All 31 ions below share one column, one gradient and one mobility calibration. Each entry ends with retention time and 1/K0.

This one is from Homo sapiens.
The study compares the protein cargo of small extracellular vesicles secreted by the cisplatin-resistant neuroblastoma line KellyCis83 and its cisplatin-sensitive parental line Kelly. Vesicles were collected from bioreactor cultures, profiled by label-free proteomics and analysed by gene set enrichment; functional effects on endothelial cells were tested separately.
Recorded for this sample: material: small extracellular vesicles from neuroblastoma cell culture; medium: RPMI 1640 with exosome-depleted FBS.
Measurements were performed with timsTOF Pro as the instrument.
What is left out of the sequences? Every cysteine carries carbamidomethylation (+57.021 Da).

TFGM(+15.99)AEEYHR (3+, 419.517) RT 12.0 min; 1/K0 = 0.726
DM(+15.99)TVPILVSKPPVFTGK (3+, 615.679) RT 38.7 min; 1/K0 = 0.980
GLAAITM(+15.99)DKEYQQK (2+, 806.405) RT 18.0 min; 1/K0 = 1.111
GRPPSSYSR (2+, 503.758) RT 8.9 min; 1/K0 = 0.832
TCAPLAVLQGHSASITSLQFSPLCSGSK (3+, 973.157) RT 46.5 min; 1/K0 = 1.026
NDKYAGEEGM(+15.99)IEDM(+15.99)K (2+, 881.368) RT 13.4 min; 1/K0 = 1.048
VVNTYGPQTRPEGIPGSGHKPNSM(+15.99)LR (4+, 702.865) RT 17.4 min; 1/K0 = 0.961
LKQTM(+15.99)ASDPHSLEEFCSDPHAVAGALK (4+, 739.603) RT 27.6 min; 1/K0 = 0.979
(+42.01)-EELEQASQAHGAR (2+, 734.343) RT 13.4 min; 1/K0 = 0.994
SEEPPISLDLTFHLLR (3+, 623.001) RT 50.7 min; 1/K0 = 0.925
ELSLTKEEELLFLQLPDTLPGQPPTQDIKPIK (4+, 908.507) RT 54.1 min; 1/K0 = 1.047
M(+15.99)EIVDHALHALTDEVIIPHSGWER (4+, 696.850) RT 43.6 min; 1/K0 = 0.976
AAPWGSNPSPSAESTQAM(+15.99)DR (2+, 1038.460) RT 21.6 min; 1/K0 = 1.145
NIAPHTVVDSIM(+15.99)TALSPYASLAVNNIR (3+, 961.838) RT 54.0 min; 1/K0 = 0.998
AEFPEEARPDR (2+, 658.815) RT 14.7 min; 1/K0 = 0.915
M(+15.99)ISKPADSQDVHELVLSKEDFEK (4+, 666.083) RT 26.1 min; 1/K0 = 0.921
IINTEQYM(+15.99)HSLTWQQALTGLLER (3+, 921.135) RT 51.6 min; 1/K0 = 1.005
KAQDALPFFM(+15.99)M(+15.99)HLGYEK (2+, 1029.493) RT 33.3 min; 1/K0 = 1.164
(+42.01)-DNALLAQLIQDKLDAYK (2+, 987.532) RT 52.9 min; 1/K0 = 1.203
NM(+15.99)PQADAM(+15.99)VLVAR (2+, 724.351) RT 22.4 min; 1/K0 = 0.996
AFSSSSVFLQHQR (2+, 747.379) RT 22.8 min; 1/K0 = 1.086
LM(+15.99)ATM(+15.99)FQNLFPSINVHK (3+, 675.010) RT 42.4 min; 1/K0 = 0.915
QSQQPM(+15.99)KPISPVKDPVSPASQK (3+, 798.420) RT 16.0 min; 1/K0 = 0.919
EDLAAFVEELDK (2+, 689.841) RT 49.5 min; 1/K0 = 0.963
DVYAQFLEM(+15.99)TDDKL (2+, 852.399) RT 46.6 min; 1/K0 = 1.081
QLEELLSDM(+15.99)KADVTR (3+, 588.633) RT 27.3 min; 1/K0 = 0.904
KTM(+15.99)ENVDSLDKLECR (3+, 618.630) RT 18.1 min; 1/K0 = 0.878
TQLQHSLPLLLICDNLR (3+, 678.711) RT 46.9 min; 1/K0 = 0.941
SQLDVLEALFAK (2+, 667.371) RT 55.3 min; 1/K0 = 0.962
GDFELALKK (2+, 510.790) RT 22.6 min; 1/K0 = 0.846
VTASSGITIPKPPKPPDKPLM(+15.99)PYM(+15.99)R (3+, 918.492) RT 28.4 min; 1/K0 = 1.066